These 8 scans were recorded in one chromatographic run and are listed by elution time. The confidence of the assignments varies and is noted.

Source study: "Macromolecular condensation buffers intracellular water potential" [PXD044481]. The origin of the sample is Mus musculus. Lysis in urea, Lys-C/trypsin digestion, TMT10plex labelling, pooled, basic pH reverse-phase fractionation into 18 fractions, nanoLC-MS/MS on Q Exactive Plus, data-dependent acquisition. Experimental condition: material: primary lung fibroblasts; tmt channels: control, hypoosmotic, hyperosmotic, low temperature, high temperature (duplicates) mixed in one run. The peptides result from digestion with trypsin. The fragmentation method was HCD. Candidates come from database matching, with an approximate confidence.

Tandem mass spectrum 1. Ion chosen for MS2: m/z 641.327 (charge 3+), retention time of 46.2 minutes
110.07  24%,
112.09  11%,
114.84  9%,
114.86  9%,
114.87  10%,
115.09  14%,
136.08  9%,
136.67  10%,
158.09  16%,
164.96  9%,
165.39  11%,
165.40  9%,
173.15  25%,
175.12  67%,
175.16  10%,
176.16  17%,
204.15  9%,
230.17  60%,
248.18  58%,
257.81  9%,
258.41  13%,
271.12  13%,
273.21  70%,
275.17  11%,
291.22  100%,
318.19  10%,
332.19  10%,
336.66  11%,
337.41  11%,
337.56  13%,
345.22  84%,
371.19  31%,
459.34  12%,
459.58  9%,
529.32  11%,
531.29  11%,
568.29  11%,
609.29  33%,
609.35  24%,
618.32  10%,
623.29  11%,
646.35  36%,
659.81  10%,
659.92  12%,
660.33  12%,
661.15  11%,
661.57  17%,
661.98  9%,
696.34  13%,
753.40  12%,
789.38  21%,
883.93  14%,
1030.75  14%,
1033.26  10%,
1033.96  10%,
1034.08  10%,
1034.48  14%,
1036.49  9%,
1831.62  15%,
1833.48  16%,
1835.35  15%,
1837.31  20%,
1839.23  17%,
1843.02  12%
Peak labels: {"imm R-NH3": 112.09, "imm Y": 136.08, "y1-NH3": 158.09, "y1": 175.12, "tag ion": 230.17, "b2++": 275.17, "b3++": 332.19, "y3": 345.22, "y5": 531.29, "y6": 618.32, "b3-NH3": 646.35, "b10++": 696.34, "b12++": 789.38, "y10": 1034.48}
Peptide call: [TMT6plex]-YRNPQNSSQSADGLR
ID confidence: 0.99
Molecular formula: C76[13C]4H129N26[15N]O28 | Intensity explained: 30% | Cleavages seen: 7 of 14 | Specificity: one end was not made by the enzyme | Order not shown by the fragments: Y1-R2, P4-Q5, N6-Q9, A11-D12, G13-L14

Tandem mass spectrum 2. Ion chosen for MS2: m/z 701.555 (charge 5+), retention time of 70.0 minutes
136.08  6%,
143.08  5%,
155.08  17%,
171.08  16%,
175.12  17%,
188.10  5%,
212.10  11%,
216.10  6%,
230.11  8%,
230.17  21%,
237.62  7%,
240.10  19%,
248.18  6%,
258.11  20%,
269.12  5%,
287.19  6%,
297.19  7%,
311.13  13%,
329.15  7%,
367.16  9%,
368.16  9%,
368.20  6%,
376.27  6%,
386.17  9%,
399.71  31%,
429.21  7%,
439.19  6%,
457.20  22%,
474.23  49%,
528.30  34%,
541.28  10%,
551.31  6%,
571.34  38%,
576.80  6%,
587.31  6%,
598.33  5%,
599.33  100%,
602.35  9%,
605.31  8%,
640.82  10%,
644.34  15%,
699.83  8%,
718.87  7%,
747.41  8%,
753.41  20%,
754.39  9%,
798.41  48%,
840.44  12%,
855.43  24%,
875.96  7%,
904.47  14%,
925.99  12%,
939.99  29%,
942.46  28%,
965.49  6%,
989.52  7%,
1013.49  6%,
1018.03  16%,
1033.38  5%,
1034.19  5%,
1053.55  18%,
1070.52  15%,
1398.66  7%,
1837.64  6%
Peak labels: {"P[Oxidation]G-CO internal": 143.08, "PG internal": 155.08, "P[Oxidation]G internal": 171.08, "y1": 175.12, "GPG internal": 212.10, "SGA internal": 216.10, "tag ion": 230.17, "y4++": 237.62, "GEA-H2O internal": 240.10, "GEA internal": 258.11, "GPGG internal": 269.12, "b1": 287.19, "EAGA internal": 329.15, "PGPD internal": 367.16, "P[Oxidation]GSAG internal": 386.17, "y8++": 399.71, "y4-NH3": 457.20, "y4": 474.23, "b4": 528.30, "a5": 571.34, "y5": 587.31, "b5": 599.33, "y6": 644.34, "y16++": 699.83, "b12++": 747.41, "b7": 753.41, "y8": 798.41, "b14++": 840.44, "y9": 855.43, "b15++": 875.96, "b16++": 904.47, "b17++": 939.99, "y10": 942.46, "b9": 965.49, "b18++": 989.52, "y11": 1013.49, "b19++": 1018.03, "b20++": 1053.55, "y12": 1070.52, "y16": 1398.66}
Peptide call: [TMT6plex]-GPSGAPGPDGNK[TMT6plex]GEAGAVGAP[Oxidation]GSAGASGPGGLP[Oxidation]GER
ID confidence: 0.70
Not ruled out: none of these - 0.30

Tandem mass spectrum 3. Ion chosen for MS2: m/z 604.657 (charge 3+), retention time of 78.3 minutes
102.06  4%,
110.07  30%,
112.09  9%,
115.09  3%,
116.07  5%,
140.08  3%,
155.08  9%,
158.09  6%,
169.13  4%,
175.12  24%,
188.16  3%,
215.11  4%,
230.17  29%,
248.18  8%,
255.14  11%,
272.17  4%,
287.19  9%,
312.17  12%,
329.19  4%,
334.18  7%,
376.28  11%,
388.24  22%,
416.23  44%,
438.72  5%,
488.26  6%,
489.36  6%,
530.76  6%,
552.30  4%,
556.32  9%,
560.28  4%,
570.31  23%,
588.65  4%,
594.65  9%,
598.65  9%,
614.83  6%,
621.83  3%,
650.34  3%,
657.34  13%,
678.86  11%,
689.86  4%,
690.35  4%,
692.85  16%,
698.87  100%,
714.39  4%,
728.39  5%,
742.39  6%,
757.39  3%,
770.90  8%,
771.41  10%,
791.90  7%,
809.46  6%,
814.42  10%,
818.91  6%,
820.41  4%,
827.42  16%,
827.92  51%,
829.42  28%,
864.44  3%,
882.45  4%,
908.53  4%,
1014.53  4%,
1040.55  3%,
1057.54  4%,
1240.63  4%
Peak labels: -
Peptide call: unidentified

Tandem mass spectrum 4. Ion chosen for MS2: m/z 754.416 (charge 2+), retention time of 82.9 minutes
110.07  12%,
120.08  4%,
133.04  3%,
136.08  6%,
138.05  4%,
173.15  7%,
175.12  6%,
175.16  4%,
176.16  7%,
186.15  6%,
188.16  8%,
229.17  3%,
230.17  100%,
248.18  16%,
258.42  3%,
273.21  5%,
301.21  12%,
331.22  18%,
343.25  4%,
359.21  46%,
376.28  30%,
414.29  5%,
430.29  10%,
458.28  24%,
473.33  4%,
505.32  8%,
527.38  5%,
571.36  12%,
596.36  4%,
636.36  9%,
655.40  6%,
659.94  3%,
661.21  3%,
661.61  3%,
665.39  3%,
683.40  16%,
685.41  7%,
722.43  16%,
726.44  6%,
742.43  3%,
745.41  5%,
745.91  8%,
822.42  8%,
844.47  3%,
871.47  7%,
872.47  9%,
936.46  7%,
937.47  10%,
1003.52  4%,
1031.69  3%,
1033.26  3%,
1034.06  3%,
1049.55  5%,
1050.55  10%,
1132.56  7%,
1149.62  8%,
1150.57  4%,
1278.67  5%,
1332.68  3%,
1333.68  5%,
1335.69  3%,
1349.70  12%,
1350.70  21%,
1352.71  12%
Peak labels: {"tag ion": 230.17, "a1": 331.22, "b1": 359.21, "y1": 376.28, "a2": 430.29, "b2": 458.28, "y2": 505.32, "b3": 571.36, "y3": 636.36, "b4": 685.41, "b5": 742.43, "y5": 822.42, "b6": 871.47, "b6 iso1": 872.47, "y6": 936.46, "y6 iso1": 937.47, "y7": 1049.55, "y7 iso1": 1050.55}
Peptide call: [TMT6plex]-EVLNGEMEK[TMT6plex] at M+1
ID confidence: 0.99
Molecular formula: C59[13C]8H113N13[15N]2O21S | Intensity explained: 53% | Cleavages seen: 8 of 8 | Order not shown by the fragments: none

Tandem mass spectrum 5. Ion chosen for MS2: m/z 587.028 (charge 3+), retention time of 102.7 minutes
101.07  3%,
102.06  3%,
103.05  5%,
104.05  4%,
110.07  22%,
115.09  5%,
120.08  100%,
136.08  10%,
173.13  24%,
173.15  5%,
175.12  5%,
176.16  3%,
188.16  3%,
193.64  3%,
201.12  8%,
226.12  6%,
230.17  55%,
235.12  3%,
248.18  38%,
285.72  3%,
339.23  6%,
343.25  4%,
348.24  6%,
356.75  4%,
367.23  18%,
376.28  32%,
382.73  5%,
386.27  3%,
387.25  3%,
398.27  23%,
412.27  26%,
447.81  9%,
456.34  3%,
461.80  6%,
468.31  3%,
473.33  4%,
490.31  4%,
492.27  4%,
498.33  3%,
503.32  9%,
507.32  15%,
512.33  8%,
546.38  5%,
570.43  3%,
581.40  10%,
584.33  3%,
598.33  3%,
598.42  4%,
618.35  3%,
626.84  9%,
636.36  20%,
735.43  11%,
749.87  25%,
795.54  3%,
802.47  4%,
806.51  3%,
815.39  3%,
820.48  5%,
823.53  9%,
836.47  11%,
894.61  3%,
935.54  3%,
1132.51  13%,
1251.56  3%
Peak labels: {"imm Q": 101.07, "imm E": 102.06, "imm M": 104.05, "b1++": 193.64, "tag ion": 230.17, "b4-H2O++": 339.23, "b4++": 348.24, "y1": 376.28, "b1": 386.27, "b5++": 412.27, "b6++": 461.80, "b2-NH3": 468.31, "b7-H2O++": 503.32, "y2": 507.32, "b7++": 512.33, "a3": 570.43, "b3-NH3": 581.40, "b3": 598.42, "y3-H2O": 618.35, "y3": 636.36, "y4": 735.43, "a5": 795.54, "b5-NH3": 806.51, "b5": 823.53, "y5": 836.47, "y6": 935.54}
Peptide call: [TMT6plex]-RVIPQVTVEMK[TMT6plex] at M+1
ID confidence: 0.99
Molecular formula: C73[13C]8H142N18[15N]2O20S | Intensity explained: 40% | Cleavages seen: 9 of 10 | Order not shown by the fragments: V2-I3

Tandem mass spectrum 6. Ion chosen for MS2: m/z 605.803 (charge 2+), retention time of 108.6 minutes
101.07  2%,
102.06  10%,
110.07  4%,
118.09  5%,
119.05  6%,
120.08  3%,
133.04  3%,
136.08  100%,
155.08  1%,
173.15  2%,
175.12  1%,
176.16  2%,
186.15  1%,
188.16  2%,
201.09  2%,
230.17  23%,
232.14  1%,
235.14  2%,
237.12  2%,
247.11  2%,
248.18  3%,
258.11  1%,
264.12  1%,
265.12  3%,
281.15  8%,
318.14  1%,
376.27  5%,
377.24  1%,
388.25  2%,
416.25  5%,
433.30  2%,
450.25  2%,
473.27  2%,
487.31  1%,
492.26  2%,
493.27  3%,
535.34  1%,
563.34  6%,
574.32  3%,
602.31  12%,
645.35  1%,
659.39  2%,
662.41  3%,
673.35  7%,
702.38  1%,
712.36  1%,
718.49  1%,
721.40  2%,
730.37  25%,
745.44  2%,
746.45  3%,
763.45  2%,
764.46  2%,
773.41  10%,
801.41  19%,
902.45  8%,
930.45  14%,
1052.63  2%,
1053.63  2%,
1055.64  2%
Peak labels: {"imm E": 102.06, "y1": 118.09, "imm Y": 136.08, "EA internal": 201.09, "tag ion": 230.17, "GEA internal": 258.11, "y2": 281.15, "a1": 388.25, "b1": 416.25, "b2": 473.27, "a3": 574.32, "b3": 602.31, "a4": 645.35, "b4": 673.35, "a5": 702.38, "b5-H2O": 712.36, "b5": 730.37, "a6": 773.41, "b6": 801.41, "a7": 902.45, "b7": 930.45}
Peptide call: [TMT6plex]-WGEAGAEYV
ID confidence: 0.99
Molecular formula: C53[13C]4H80N11[15N]O17 | Intensity explained: 75% | Cleavages seen: 8 of 8 | Specificity: one end was not made by the enzyme | Order not shown by the fragments: none

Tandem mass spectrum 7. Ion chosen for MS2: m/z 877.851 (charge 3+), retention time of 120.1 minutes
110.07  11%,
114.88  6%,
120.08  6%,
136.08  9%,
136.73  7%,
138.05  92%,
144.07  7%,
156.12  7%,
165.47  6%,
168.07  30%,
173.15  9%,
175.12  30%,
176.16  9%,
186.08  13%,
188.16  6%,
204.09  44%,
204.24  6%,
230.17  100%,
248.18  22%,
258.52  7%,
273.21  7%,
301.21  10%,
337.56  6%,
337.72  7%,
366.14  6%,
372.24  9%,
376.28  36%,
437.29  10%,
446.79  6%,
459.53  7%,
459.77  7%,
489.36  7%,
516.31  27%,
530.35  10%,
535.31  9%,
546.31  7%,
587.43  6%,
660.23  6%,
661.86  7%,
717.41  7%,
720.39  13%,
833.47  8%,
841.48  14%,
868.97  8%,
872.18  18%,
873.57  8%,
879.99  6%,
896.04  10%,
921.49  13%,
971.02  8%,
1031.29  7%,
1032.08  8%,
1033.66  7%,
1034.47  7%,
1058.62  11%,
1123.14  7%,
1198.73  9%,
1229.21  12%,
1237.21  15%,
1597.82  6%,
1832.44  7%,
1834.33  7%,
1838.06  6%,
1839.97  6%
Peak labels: {"imm Y": 136.08, "y1": 175.12, "tag ion": 230.17, "b4++": 446.79, "y4": 516.31, "b1": 587.43, "b9++": 717.41, "y7": 841.48, "p-NH3+++": 872.18, "b10++": 896.04, "b13++": 1058.62, "b14++": 1123.14, "y8": 1198.73, "b16++": 1229.21}
Peptide call: [TMT6plex]-K[TMT6plex]AAYLQENGK[TMT6plex]PLDEVLR
ID confidence: 0.45
Not ruled out: [TMT6plex]-AAYLQENGK[TMT6plex]PLDEVLRK[TMT6plex] - 0.40; none of these - 0.15
Different peptides fit this precursor.

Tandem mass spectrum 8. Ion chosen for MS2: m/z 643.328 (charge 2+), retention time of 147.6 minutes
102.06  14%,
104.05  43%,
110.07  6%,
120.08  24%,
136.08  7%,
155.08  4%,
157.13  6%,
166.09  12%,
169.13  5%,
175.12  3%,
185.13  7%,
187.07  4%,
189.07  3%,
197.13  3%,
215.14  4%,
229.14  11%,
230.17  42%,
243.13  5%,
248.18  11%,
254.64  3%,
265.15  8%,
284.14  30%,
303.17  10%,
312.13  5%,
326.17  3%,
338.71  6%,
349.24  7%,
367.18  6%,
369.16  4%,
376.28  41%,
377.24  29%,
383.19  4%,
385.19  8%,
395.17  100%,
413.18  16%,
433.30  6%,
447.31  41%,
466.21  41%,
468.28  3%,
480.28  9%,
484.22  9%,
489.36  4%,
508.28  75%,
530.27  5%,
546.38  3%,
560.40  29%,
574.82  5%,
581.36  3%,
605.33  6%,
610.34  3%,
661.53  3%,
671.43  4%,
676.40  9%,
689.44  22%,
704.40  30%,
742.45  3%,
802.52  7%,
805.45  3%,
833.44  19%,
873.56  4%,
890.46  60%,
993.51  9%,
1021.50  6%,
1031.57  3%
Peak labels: {"imm E": 102.06, "imm M": 104.05, "imm F": 120.08, "y1": 166.09, "tag ion": 230.17, "y2": 265.15, "PVE internal": 326.17, "a1": 349.24, "b1": 377.24, "PVEG internal": 383.19, "a2": 480.28, "b2": 508.28, "b3": 605.33, "a4": 676.40, "b4": 704.40, "a5": 805.45, "b5": 833.44, "b6": 890.46, "a7": 993.51, "b7": 1021.50}
Peptide call: [TMT6plex]-FMPVEGMVF
ID confidence: 0.99
Molecular formula: C58[13C]4H93N10[15N]O14S2 | Intensity explained: 45% | Cleavages seen: 8 of 8 | Specificity: one end was not made by the enzyme | Order not shown by the fragments: none